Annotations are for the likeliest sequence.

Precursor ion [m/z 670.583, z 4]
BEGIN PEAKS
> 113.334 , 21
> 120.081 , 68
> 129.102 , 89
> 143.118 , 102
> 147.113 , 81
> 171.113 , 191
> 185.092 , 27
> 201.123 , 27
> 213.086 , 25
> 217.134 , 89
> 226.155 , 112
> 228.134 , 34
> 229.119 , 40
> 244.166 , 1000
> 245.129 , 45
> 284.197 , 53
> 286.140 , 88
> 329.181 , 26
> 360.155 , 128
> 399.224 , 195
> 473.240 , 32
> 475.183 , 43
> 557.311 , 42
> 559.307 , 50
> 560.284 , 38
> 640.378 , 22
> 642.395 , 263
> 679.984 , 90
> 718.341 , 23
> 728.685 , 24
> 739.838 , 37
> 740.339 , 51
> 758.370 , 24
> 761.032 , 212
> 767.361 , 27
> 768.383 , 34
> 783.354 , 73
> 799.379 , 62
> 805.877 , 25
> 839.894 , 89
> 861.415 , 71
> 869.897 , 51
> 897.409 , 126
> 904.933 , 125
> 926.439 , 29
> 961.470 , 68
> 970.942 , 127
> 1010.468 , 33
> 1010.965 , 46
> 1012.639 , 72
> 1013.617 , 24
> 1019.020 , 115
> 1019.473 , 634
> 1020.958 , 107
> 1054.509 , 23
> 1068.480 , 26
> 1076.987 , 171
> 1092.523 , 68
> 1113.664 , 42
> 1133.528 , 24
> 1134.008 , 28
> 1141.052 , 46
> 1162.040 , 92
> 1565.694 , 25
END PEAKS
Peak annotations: 120.08 [Imm-F] | 129.10 [y1-H2O] | 143.12 [a2] | 147.11 [y1] | 171.11 [b2] | 185.09 [int(DP-CO)] | 201.12 [int(LS)] | 213.09 [int(DP)] | 217.13 [int(PF-CO)] | 226.16 [y2-H2O] | 229.12 [int(LD)] | 244.17 [y2] | 245.13 [int(PF)] | 284.20 [b3] | 286.14 [int(GLD)] | 360.16 [int(DPF)] | 399.22 [b4] | 473.24 [int(LDPF)] | 475.18 [int(DPFD)] | 728.69 [y19^3] | 758.37 [b7] | 761.03 [y20^3] | 768.38 [y13^2] | 799.38 [y21^3] | 861.42 [y15^2] | 904.93 [y16^2] | 961.47 [y17^2] | 1010.47 [y18-NH3^2] | 1010.97 [y18-NH3^2 iso1] | 1092.52 [y19^2] | 1141.05 [y20^2]
Match: LGLDPFDLSGETHRMHAMQLADPK (good, 90%)
Mods: none; Formula: C116H183N33O36S2; Matched intensity: 55%; Species: Akkermansia muciniphila

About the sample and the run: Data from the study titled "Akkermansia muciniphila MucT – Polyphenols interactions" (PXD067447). Sample origin: Akkermansia muciniphila ATCC BAA-835. Experimental condition: strain: MucT (ATCC BAA-835); material: cells; medium: basal medium; treatment: vehicle control; time: 12 h. Proteins were subjected to digestion with trypsin. Instrument: Orbitrap Exploris 480; fragmentation: HCD.